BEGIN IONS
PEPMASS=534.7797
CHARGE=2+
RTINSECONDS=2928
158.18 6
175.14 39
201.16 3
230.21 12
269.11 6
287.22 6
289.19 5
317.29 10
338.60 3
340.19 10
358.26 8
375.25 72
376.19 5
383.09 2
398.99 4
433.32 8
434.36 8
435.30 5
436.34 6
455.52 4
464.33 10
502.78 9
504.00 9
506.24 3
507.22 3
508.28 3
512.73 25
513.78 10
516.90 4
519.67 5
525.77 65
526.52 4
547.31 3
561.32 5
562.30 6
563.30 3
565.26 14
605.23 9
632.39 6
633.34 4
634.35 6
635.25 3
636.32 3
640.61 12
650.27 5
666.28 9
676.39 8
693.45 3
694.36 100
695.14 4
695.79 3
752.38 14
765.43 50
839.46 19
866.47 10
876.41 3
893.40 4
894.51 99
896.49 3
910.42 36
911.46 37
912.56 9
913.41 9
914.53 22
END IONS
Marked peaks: 158.18 = y1-NH3, 175.14 = y1, 287.22 = y2-NH3, 289.19 = a1, 317.29 = b1, 358.26 = y3-NH3, 375.25 = y3, 376.19 = y3 isotope, 436.34 = a2, 464.33 = b2, 525.77 = prec-H2O++, 547.31 = b3-H2O, 565.26 = b3, 605.23 = y5, 676.39 = b4-H2O, 694.36 = b4, 752.38 = y6, 765.43 = b5, 866.47 = a6, 876.41 = b6-H2O, 894.51 = b6
Hits:
#1 [TMT6plex]-SFTEAER | 99%
Modified residues: a TMT 6/10/11-plex tag on the N-terminus; Formula: C43[13C]4H74N11[15N]O16; Theoretical neutral mass: 1067.5450 Da; Intensity explained: 61%; Cleavages seen: 6 of 6; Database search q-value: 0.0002; Protein match: Alpha-1,3/1,6-mannosyltransferase ALG2 (PAPYR_3343, A0ABQ8UMC4); Taxon: Paratrimastix pyriformis

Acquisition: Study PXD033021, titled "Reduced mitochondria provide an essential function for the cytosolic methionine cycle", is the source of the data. Source species: Paratrimastix pyriformis. The sample: material: cells; tmt channels: differential centrifugation subcellular fractions (LOPIT). Digestion: trypsin. Instrument: Orbitrap Fusion; fragmentation: CID. Fragment tolerance: 0.5 m/z.